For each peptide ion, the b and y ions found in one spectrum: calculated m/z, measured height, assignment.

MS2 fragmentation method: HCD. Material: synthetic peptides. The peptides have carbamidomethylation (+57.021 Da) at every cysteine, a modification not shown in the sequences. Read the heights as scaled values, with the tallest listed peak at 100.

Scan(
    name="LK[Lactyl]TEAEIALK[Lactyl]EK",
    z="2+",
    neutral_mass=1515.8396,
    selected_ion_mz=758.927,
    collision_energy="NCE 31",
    peaks=[(147.113, 35, "y1"), (276.155, 27, "y2"), (314.207, 93, "b2"), (387.242, 1, "y6++"), (415.255, 36, "b3"), (476.271, 27, "y3"), (544.298, 7, "b4"), (589.356, 23, "y4"), (615.335, 12, "b5"), (621.353, 2, "b10++"), (660.393, 10, "y5"), (702.385, 3, "y11++"), (744.377, 4, "b6"), (773.477, 20, "y6"), (902.519, 31, "y7"), (928.499, 8, "b8"), (973.556, 27, "y8"), (1041.583, 3, "b9"), (1102.599, 26, "y9"), (1203.647, 100, "y10"), (1241.699, 4, "b10")]
)

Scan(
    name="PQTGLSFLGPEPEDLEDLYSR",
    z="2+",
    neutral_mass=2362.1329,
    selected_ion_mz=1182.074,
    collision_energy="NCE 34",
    peaks=[(175.119, 15, "y1"), (226.119, 73, "b2"), (262.151, 10, "y2"), (327.166, 36, "b3"), (384.188, 28, "b4"), (425.214, 14, "y3"), (497.272, 16, "b5"), (538.298, 62, "y4"), (584.304, 10, "b6"), (618.791, 2, "y10++"), (653.325, 19, "y5"), (731.372, 10, "b7"), (731.838, 2, "y12++"), (782.368, 8, "y6"), (844.456, 5, "b8"), (895.452, 49, "y7"), (901.478, 3, "b9"), (1010.479, 16, "y8"), (1127.573, 3, "b11"), (1139.521, 4, "y9"), (1236.574, 67, "y10"), (1365.617, 6, "y11"), (1462.670, 57, "y12"), (1519.691, 100, "y13"), (1632.775, 34, "y14"), (1779.844, 14, "y15"), (1866.876, 18, "y16")]
)

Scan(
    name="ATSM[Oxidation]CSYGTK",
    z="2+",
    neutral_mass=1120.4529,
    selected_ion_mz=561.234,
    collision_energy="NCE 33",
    peaks=[(147.113, 100, "y1"), (173.092, 72, "b2"), (248.160, 16, "y2"), (468.245, 15, "y4")]
)

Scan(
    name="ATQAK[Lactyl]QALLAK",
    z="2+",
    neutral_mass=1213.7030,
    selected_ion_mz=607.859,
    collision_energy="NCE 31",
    peaks=[(147.113, 44, "y1"), (173.092, 33, "b2"), (218.150, 100, "y2"), (301.151, 31, "b3"), (331.234, 23, "y3"), (372.188, 25, "b4"), (444.318, 23, "y4"), (457.787, 2, "y8++"), (515.355, 22, "y5"), (572.304, 7, "b5"), (643.414, 19, "y6"), (700.362, 14, "b6"), (771.400, 6, "b7"), (843.530, 55, "y7"), (914.567, 50, "y8"), (1042.625, 6, "y9")]
)

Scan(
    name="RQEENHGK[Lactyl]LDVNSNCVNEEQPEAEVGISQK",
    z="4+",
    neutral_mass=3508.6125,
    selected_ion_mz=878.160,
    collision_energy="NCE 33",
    peaks=[(147.113, 25, "y1"), (181.605, 61, "y3++"), (362.203, 40, "y3"), (526.249, 34, "b8++"), (529.280, 24, "y10++"), (532.309, 46, "y5"), (640.305, 53, "b10++"), (689.839, 37, "b11++"), (746.861, 24, "b12++"), (790.377, 37, "b13++"), (794.354, 29, "b6"), (831.457, 31, "y8"), (847.398, 39, "b14++"), (960.500, 22, "y9"), (1057.552, 100, "y10")]
)

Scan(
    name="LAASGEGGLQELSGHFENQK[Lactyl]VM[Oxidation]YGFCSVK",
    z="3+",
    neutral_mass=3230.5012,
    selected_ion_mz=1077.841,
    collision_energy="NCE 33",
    peaks=[(147.113, 18, "y1"), (185.128, 100, "b2"), (246.181, 7, "y2"), (256.166, 27, "b3"), (333.213, 19, "y3"), (343.198, 7, "b4"), (400.219, 5, "b5"), (529.262, 6, "b6"), (643.305, 5, "b8"), (697.334, 11, "y6")]
)

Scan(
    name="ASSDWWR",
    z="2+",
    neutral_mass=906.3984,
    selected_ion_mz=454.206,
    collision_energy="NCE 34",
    peaks=[(159.076, 22, "b2"), (175.119, 66, "y1"), (361.198, 33, "y2"), (547.278, 100, "y3"), (662.305, 31, "y4"), (749.337, 69, "y5"), (836.369, 32, "y6")]
)

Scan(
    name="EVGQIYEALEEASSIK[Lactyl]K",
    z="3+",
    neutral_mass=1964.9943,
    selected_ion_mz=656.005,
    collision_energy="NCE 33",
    peaks=[(147.113, 19, "y1"), (286.140, 4, "b3"), (460.313, 23, "y3"), (482.253, 11, "y8++"), (819.388, 33, "b7"), (890.425, 100, "b8"), (910.452, 8, "b16++"), (963.499, 48, "y8"), (1003.509, 9, "b9"), (1076.583, 7, "y9")]
)

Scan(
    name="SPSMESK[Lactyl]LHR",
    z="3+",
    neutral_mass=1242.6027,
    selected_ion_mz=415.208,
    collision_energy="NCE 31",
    peaks=[(156.593, 11, "y2++"), (175.119, 72, "y1"), (185.092, 64, "b2"), (213.135, 9, "y3++"), (272.124, 9, "b3"), (312.178, 63, "y2"), (356.709, 18, "y5++"), (403.165, 2, "b4"), (421.230, 22, "y6++"), (425.262, 43, "y3"), (486.750, 31, "y7++"), (530.266, 100, "y8++"), (532.207, 3, "b5"), (535.253, 3, "b9++"), (578.793, 21, "y9++"), (619.239, 6, "b6"), (625.378, 11, "y4"), (712.410, 43, "y5"), (841.453, 50, "y6"), (972.493, 3, "y7"), (1059.525, 2, "y8")]
)

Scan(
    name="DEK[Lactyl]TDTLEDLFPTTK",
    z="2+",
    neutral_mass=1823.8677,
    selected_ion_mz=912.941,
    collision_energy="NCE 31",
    peaks=[(147.113, 11, "y1"), (245.077, 11, "b2"), (248.160, 14, "y2"), (349.208, 3, "y3"), (411.224, 3, "y7++"), (445.193, 35, "b3"), (446.261, 100, "y4"), (546.241, 15, "b4"), (582.811, 1, "y10++"), (593.329, 19, "y5"), (640.324, 1, "y11++"), (661.268, 1, "b5"), (690.848, 1, "y12++"), (706.413, 8, "y6"), (762.315, 2, "b6"), (789.365, 1, "b13++"), (790.906, 2, "y13++"), (821.440, 14, "y7"), (839.888, 1, "b14++"), (875.399, 4, "b7"), (950.483, 12, "y8"), (1004.442, 2, "b8"), (1063.567, 3, "y9"), (1164.615, 9, "y10"), (1279.642, 18, "y11"), (1379.621, 1, "b11"), (1380.689, 20, "y12"), (1580.805, 1, "y13")]
)

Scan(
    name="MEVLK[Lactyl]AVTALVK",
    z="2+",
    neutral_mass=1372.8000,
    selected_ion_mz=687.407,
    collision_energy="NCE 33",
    peaks=[(147.113, 20, "y1"), (246.181, 9, "y2"), (261.090, 100, "b2"), (359.265, 8, "y3"), (360.159, 48, "b3"), (430.302, 11, "y4"), (451.289, 5, "y8++"), (473.243, 4, "b4"), (507.832, 6, "y9++"), (531.350, 18, "y5"), (630.419, 20, "y6"), (701.456, 52, "y7"), (901.572, 49, "y8"), (944.512, 3, "b8"), (1014.656, 34, "y9"), (1113.724, 16, "y10")]
)

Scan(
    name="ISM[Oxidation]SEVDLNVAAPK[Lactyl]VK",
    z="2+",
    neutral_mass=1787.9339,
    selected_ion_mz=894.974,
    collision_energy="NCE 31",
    peaks=[(147.113, 13, "y1"), (201.123, 11, "b2"), (246.181, 11, "y2"), (348.159, 5, "b3"), (446.297, 3, "y3"), (543.350, 100, "y4"), (564.233, 8, "b5"), (614.387, 25, "y5"), (663.302, 6, "b6"), (685.424, 47, "y6"), (778.329, 14, "b7"), (784.493, 23, "y7"), (794.916, 5, "y14++"), (898.536, 29, "y8"), (1005.456, 3, "b9"), (1011.620, 10, "y9"), (1126.647, 34, "y10"), (1175.561, 3, "b11"), (1225.715, 28, "y11"), (1246.598, 2, "b12"), (1354.758, 7, "y12"), (1441.790, 6, "y13")]
)